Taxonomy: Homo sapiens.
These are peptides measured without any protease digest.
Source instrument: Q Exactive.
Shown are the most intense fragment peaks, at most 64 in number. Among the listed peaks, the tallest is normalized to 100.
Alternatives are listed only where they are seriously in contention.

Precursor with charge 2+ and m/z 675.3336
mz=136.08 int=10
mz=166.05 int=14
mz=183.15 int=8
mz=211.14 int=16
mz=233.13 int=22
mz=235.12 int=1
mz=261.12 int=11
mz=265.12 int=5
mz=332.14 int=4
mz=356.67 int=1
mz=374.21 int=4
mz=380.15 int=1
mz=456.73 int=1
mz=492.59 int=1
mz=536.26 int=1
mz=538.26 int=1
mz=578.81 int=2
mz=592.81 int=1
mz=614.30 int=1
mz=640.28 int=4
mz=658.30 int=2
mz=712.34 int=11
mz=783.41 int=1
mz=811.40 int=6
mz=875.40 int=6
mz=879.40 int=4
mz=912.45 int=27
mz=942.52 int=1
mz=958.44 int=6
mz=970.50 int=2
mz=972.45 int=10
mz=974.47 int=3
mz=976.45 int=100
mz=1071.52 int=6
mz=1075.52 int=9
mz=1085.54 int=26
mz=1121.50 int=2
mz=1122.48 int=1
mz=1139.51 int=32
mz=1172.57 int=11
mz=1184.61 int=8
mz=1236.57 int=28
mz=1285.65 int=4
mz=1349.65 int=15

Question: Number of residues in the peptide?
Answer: Peptide length = 12 residues.

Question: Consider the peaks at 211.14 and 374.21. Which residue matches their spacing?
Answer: A difference of 163.07 is observed; it matches tyrosine (Y), residue mass 163.06.

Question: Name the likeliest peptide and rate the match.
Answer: IPYPGRTNADVM[+15.9949]
Reliability: 99%

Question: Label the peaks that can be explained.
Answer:
166.05 → y1
265.12 → y2
380.15 → y3
879.40 → y8
976.45 → y9
1139.51 → y10
1236.57 → y11
211.14 → b2
374.21 → b3
970.50 → b9
1085.54 → b10
1184.61 → b11
592.81 → b11++
912.45 → y9-CH4SO
958.44 → y9-H2O
1075.52 → y10-CH4SO
1121.50 → y10-H2O
1122.48 → y10-NH3
1172.57 → y11-CH4SO
183.15 → a2
1349.65 → p
233.13 → internal PY-CO
261.12 → internal PY
136.08 → imm Y

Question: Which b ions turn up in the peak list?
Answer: b2, b3, b9, b10 and b11.